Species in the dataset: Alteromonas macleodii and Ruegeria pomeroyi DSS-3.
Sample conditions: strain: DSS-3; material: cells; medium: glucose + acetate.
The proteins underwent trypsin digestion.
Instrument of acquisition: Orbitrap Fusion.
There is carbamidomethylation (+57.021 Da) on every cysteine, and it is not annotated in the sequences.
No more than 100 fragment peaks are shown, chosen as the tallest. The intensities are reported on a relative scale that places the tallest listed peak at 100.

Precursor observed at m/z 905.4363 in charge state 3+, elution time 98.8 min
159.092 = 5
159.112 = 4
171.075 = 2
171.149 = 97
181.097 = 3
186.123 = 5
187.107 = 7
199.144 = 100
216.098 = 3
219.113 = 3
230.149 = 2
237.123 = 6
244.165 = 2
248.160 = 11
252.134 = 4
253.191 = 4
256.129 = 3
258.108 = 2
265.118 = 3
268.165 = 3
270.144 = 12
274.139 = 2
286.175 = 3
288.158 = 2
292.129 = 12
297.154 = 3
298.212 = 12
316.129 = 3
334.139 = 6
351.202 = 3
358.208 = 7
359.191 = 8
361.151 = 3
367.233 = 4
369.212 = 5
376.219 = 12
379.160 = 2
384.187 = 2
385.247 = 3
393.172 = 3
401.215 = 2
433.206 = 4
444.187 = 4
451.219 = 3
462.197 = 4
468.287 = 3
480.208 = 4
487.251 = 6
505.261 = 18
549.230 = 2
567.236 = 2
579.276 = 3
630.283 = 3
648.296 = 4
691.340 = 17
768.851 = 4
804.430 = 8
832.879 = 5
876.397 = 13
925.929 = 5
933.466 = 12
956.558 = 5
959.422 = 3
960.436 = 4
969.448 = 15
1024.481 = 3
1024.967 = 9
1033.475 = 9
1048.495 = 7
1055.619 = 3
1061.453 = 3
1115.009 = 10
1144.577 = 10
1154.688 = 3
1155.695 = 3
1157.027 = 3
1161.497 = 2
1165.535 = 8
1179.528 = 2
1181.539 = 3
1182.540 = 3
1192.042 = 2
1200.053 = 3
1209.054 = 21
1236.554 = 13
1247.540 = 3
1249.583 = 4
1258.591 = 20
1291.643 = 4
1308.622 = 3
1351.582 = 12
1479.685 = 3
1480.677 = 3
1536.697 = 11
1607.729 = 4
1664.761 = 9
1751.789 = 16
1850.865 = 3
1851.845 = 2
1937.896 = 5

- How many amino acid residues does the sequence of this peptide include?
  It has 25 residues.

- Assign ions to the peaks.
  imm(W) 159.092 | int(VS-CO) 159.112 | a2 171.149 | int(GK) 186.123 | int(VS) 187.107 | b2 199.144 | int(QS) 216.098 | y2-H2O 230.149 | int(TY-CO) 237.123 | y2 248.160 | int(SVS-H2O) 256.129 | int(EQ) 258.108 | int(TY) 265.118 | int(VVS-H2O) 268.165 | int(SVS) 274.139 | int(VVS) 286.175 | int(YQ) 292.129 | b3 298.212 | int(WE) 316.129 | y3-H2O 358.208 | y3-NH3 359.191 | int(YQS-H2O) 361.151 | b4-H2O 367.233 | y3 376.219 | int(YQS) 379.160 | b4 385.247 | int(WEQ) 444.187 | int(VSTY) 451.219 | b5-H2O 468.287 | int(STYQ) 480.208 | y4-H2O 487.251 | y4 505.261 | y5 691.340 | y13++ 768.851 | y6 804.430 | y15++ 832.879 | y16++ 876.397 | y17++ 925.929 | y7 933.466 | y18-H2O++ 960.436 | y18++ 969.448 | y19-H2O++ 1024.481 | y19-NH3++ 1024.967 | y19++ 1033.475 | y8 1048.495 | y20++ 1115.009 | y21-NH3++ 1157.027 | y21++ 1165.535 | y9 1179.528 | y22-H2O++ 1200.053 | y22++ 1209.054 | y10 1236.554 | y23-H2O++ 1249.583 | y23++ 1258.591 | y11 1351.582 | y12 1479.685 | y12 isotope 1480.677 | y13 1536.697 | y14 1607.729 | y15 1664.761 | y16 1751.789 | y17 1850.865 | y18 1937.896

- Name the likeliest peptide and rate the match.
  * VVVSTYQSVSGAGKDGMDELWEQTK	99%

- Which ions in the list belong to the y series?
  y2, y3, y4, y5, y6, y7, y8, y9, y10, y11, y12, y13, y14, y15, y16, y17, y18, y19, y20, y21, y22 and y23.

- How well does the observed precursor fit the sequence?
  The theoretical m/z is 905.4374, which gives an error of -1.3 ppm.

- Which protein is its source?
  Aspartate-semialdehyde dehydrogenase (asd, Q5LM52, Ruegeria pomeroyi), residues 151 to 175.